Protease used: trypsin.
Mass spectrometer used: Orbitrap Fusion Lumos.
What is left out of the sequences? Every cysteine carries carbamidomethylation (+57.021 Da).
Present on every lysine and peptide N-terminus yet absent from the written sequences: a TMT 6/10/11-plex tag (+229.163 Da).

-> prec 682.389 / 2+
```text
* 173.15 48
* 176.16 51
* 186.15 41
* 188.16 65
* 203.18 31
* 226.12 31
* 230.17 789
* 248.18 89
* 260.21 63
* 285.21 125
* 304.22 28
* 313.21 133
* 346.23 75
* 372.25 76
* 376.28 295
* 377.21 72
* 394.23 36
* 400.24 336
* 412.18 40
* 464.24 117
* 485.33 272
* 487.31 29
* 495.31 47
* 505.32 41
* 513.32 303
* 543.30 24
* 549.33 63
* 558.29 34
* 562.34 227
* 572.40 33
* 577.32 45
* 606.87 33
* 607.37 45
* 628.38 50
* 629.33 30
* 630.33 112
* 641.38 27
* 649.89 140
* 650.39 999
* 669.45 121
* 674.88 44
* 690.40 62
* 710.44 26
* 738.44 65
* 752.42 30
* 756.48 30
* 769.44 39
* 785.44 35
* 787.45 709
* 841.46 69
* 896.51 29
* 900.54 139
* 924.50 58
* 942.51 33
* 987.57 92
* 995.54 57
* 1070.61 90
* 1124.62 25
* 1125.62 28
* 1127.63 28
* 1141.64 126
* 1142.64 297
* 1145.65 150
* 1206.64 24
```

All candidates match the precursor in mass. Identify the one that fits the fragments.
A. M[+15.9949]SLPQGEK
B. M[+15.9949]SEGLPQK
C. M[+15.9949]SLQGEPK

A, that is, M[+15.9949]SLPQGEK.

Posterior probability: 99%
Annotated peaks: 230.17 -> whole tag | 376.28 -> y_1 | 377.21 -> b_1 | 394.23 -> y_5²⁺ | 400.24 -> b_2-CH4SO | 412.18 -> PQGE internal | 464.24 -> b_2 | 487.31 -> y_2-H2O | 505.32 -> y_2 | 513.32 -> b_3-CH4SO | 549.33 -> a_3 | 562.34 -> y_3 | 577.32 -> b_3 | 650.39 -> parent-CH4SO²⁺ | 690.40 -> y_4 | 738.44 -> b_5-CH4SO | 769.44 -> y_5-H2O | 787.45 -> y_5 | 900.54 -> y_6 | 924.50 -> b_7-CH4SO | 987.57 -> y_7